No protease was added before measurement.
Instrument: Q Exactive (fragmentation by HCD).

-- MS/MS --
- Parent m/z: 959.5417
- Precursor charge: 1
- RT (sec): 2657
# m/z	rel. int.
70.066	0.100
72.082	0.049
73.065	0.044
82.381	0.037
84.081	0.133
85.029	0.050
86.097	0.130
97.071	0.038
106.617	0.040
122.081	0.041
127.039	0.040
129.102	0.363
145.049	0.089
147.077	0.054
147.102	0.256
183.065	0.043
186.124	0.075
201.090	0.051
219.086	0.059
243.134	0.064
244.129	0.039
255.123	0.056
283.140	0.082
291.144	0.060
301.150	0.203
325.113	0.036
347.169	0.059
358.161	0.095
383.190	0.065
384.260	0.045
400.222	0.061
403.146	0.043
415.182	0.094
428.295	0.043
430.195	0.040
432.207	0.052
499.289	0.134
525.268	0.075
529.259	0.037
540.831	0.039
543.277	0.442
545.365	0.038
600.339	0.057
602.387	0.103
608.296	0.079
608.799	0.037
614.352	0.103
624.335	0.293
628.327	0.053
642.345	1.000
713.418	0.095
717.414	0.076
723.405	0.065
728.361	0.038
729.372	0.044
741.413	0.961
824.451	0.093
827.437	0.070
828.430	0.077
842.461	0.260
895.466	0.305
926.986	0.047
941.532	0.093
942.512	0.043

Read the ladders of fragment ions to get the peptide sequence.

Precursor record: m/z 959.5417 | charge 1+ | neutral mass 958.534 Da.

With water plus a proton (19.018) as the starting point, the y ladder from the C-terminus reads:
y(n) 545.365: +526.347 = an open gap
y(n) 602.387: +57.022 = G
y(n) 717.414: +115.027 = D
Final y -> MH+: 242.13 = a gap (could be E + L/I, or K + N, in either order)

In the b series, reading runs from the N-terminus and begins at a proton (1.007):
b2 243.134: +242.127 = a gap (could be E + L/I, or K + N, in either order)
b3 358.161: +115.027 = D
b4 415.182: +57.021 = G
b5 543.277: +128.095 = K
b6 642.345: +99.068 = V
b7 741.413: +99.068 = V
b8 842.461: +101.048 = T
Delta (MH+ - H2O - last b): 99.07 = V

These singly charged ions give only part of the sequence: <gap 242.127>DGKVVTV.

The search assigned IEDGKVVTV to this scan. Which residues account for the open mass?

The gap of 242.127 is IE, calculated 242.127.
Whole peptide: calculated 958.534 Da, measured 958.534.

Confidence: 99%
Fragment matches:
72.082 → Imm-V
84.081 → Imm-K-17
86.097 → Imm-L/I
186.124 → int. GK
243.134 → b2
301.150 → int. DGK
358.161 → b3
384.260 → int. GKVV
415.182 → b4
430.195 → int. EDGK
525.268 → b5-18
543.277 → b5
545.365 → y5
602.387 → y6
614.352 → a6
624.335 → b6-18
642.345 → b6
713.418 → a7
717.414 → y7
723.405 → b7-18
741.413 → b7
824.451 → b8-18
842.461 → b8
941.532 → precursor-18
942.512 → precursor-17